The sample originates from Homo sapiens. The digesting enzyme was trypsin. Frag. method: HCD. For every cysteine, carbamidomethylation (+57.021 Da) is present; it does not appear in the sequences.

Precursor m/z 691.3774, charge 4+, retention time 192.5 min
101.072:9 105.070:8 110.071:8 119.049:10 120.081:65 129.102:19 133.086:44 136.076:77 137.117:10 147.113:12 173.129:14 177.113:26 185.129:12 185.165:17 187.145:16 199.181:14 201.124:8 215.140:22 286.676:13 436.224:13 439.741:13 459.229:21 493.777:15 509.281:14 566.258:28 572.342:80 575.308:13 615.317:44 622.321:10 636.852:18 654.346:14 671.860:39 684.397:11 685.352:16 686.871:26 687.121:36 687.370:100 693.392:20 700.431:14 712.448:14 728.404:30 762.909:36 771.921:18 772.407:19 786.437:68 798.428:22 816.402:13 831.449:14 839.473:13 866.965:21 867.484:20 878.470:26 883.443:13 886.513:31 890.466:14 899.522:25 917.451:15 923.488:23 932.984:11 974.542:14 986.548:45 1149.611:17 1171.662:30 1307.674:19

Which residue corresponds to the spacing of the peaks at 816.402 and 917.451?
Peak-to-peak difference 101.049; matches threonine (T), residue mass 101.048.

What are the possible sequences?
1. (-17.03)-QNPKDIHTLAQLISAYSLVDPEKAK (confidence 99%)

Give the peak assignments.
* 101.072 = immonium Q
* 110.071 = immonium H
* 129.102 = y1-H2O
* 136.076 = immonium Y
* 147.113 = y1
* 185.129 = LA internal
* 187.145 = TL-CO internal
* 201.124 = y2-NH3
* 215.140 = TL internal
* 286.676 = y5^2+
* 459.229 = b8^2+
* 493.777 = y9^2+
* 566.258 = b5
* 572.342 = y5
* 575.308 = y10^2+
* 615.317 = b11^2+
* 654.346 = y12^2+
* 671.860 = b12^2+
* 686.871 = parent-H2O^4+
* 687.121 = parent-NH3^4+
* 687.370 = y6
* 728.404 = b13^2+
* 762.909 = b14-H2O^2+
* 771.921 = b14^2+
* 786.437 = y7
* 798.428 = b15-H2O^2+
* 816.402 = b7
* 831.449 = y15^2+
* 866.965 = y16^2+
* 899.522 = y8
* 917.451 = b8
* 923.488 = b17-H2O^2+
* 986.548 = y9
* 1149.611 = y10
* 1307.674 = y12

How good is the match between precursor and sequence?
The theoretical value, m/z 691.3735, yields a relative error of +5.6 ppm.

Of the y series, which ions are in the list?
y1, y5, y6, y7, y8, y9, y10, y12, y15 and y16.